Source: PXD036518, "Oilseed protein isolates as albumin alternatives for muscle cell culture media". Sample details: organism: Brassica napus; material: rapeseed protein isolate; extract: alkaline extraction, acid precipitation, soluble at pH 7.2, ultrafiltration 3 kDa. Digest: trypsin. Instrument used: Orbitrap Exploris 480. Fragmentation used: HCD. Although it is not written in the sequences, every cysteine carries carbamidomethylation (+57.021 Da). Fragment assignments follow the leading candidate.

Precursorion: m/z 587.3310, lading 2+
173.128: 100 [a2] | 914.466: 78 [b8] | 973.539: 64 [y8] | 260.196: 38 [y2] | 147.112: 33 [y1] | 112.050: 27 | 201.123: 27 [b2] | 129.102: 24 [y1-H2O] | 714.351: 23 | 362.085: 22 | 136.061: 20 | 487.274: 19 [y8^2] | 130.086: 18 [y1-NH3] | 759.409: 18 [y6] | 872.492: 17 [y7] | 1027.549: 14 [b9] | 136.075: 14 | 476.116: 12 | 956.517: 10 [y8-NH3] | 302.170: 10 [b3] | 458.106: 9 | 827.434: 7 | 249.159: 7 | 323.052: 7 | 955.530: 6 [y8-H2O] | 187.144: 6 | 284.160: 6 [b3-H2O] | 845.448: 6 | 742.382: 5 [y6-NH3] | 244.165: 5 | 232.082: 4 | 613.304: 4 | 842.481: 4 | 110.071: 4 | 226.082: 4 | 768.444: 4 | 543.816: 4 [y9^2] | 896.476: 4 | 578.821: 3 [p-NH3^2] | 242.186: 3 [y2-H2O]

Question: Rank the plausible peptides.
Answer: SITINRNDLK
Probability: 99%